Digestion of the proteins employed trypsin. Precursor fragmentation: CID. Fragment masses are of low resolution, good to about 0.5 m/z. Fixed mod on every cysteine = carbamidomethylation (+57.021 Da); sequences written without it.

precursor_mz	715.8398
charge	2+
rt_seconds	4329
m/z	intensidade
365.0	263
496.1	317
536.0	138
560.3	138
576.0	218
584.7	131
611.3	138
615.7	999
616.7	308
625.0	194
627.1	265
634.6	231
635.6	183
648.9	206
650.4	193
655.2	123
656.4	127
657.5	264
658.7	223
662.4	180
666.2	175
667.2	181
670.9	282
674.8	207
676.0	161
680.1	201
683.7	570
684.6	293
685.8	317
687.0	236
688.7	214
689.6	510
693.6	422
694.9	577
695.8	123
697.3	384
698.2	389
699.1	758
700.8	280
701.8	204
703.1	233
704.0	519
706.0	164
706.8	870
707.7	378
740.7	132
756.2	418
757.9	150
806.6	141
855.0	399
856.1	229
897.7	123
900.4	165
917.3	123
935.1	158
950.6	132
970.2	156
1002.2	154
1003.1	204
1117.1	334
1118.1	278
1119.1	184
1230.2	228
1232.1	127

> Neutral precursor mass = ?
Result 1429.665 Da; calc: (m/z − 1.00728) × 2.

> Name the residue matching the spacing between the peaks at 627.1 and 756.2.
The two peaks differ by 129.1; this matches glutamate (E), residue mass 129.0.

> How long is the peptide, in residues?
It contains 12 residues.

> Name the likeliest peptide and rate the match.
VTIDM[+15.9949]VEMMFAK
Confidence: high, 99%

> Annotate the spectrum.
615.7 y10 2+
706.8 precursor-H2O 2+
756.2 y6
1117.1 y9
496.1 y4
1118.1 y9 iso1
627.1 y5
365.0 y3
576.0 b5
666.2 y11 2+
1002.2 y8
917.3 b8-H2O

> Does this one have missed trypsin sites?
Zero missed sites.

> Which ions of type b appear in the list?
b5.